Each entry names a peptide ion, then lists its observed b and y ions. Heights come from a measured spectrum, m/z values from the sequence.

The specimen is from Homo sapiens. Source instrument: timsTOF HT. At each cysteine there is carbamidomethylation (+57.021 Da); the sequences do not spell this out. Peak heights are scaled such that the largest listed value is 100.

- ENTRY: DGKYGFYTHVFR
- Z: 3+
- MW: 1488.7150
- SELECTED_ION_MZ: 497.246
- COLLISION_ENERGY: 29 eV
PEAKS
322.1874 (I=30) y2
421.2558 (I=30) y3
464.2140 (I=28) b4
485.2507 (I=100) y7(2+)
513.7614 (I=62) y8(2+)
558.3147 (I=28) y4
595.2931 (I=32) y9(2+)
659.3624 (I=45) y5
668.3038 (I=54) b6
822.4257 (I=30) y6
1026.5156 (I=43) y8
//

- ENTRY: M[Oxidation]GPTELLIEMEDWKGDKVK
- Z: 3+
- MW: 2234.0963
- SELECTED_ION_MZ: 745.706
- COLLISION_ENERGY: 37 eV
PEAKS
246.1812 (I=55) y2
302.1169 (I=76) b3
374.2762 (I=40) y3
430.7531 (I=46) y7(2+)
532.2072 (I=44) b5
546.3246 (I=40) y5
552.7878 (I=73) y9(2+)
618.3081 (I=67) y10(2+)
645.2913 (I=28) b6
674.4196 (I=32) y6
682.8294 (I=99) y11(2+)
739.3714 (I=37) y12(2+)
758.3753 (I=32) b7
795.9135 (I=83) y13(2+)
852.4554 (I=62) y14(2+)
860.4988 (I=23) y7
871.4594 (I=37) b8
916.9767 (I=100) y15(2+)
967.5006 (I=52) y16(2+)
975.5258 (I=54) y8
1016.0270 (I=68) y17(2+)
1044.5377 (I=25) y18(2+)
1045.0027 (I=42) b18(2+)
1104.5684 (I=44) y9
1235.6089 (I=46) y10
1364.6515 (I=37) y11
1477.7356 (I=26) y12
1590.8196 (I=20) y13
//

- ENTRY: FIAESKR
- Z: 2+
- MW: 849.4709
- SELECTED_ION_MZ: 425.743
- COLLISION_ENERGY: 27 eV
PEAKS
303.2139 (I=17) y2
390.2459 (I=15) y3
519.2885 (I=37) y4
590.3256 (I=100) y5
703.4097 (I=25) y6
//

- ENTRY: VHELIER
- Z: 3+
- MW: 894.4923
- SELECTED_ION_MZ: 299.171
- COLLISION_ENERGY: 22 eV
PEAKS
237.1346 (I=17) b2
304.1616 (I=36) y2
366.1772 (I=100) b3
398.7192 (I=59) y6(2+)
417.2456 (I=45) y3
479.2613 (I=44) b4
659.3723 (I=43) y5
//

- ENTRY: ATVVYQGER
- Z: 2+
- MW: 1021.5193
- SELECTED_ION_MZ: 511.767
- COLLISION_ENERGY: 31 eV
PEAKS
272.1605 (I=4) b3
304.1616 (I=8) y2
361.1830 (I=10) y3
371.2289 (I=8) b4
489.2416 (I=25) y4
652.3049 (I=100) y5
751.3734 (I=97) y6
850.4418 (I=44) y7
951.4894 (I=5) y8
//

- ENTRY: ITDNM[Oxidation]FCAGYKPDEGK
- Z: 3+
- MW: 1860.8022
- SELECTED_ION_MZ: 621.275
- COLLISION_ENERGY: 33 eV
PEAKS
448.2038 (I=27) y4
545.2566 (I=32) y5
636.2899 (I=34) y11(2+)
673.3515 (I=27) y6
709.8076 (I=30) y12(2+)
738.3127 (I=28) b6
766.8290 (I=38) y13(2+)
824.3425 (I=38) y14(2+)
874.8663 (I=56) y15(2+)
893.4363 (I=52) y8
964.4734 (I=25) y9
1124.5040 (I=100) y10
1271.5725 (I=22) y11
//

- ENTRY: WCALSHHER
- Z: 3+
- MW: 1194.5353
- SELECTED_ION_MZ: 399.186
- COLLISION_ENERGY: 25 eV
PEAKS
221.1139 (I=6) y3(2+)
289.6433 (I=14) y4(2+)
304.1616 (I=24) y2
333.1593 (I=14) y5(2+)
347.1172 (I=8) b2
389.7014 (I=26) y6(2+)
418.1544 (I=4) b3
425.2199 (I=24) y7(2+)
441.2205 (I=76) y3
505.2353 (I=34) y8(2+)
511.2191 (I=2) b8(2+)
578.2794 (I=56) y4
618.2704 (I=3) b5
665.3114 (I=100) y5
755.3293 (I=4) b6
778.3954 (I=60) y6
849.4326 (I=16) y7
//

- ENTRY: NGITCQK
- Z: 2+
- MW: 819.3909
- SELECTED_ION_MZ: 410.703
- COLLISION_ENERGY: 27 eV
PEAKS
275.1714 (I=8) y2
285.1557 (I=13) b3
386.2034 (I=8) b4
435.2020 (I=19) y3
536.2497 (I=100) y4
546.2341 (I=6) b5
649.3338 (I=17) y5
706.3552 (I=22) y6
//

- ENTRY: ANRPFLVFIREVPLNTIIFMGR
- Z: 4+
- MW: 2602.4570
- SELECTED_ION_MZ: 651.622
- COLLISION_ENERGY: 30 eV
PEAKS
363.1809 (I=52) y3
399.7347 (I=56) b7(2+)
510.2493 (I=28) y4
623.3334 (I=80) y5
672.3828 (I=58) b11(2+)
721.9170 (I=100) b12(2+)
736.4174 (I=33) y6
826.9854 (I=100) b14(2+)
884.0068 (I=33) b15(2+)
934.5307 (I=52) b16(2+)
//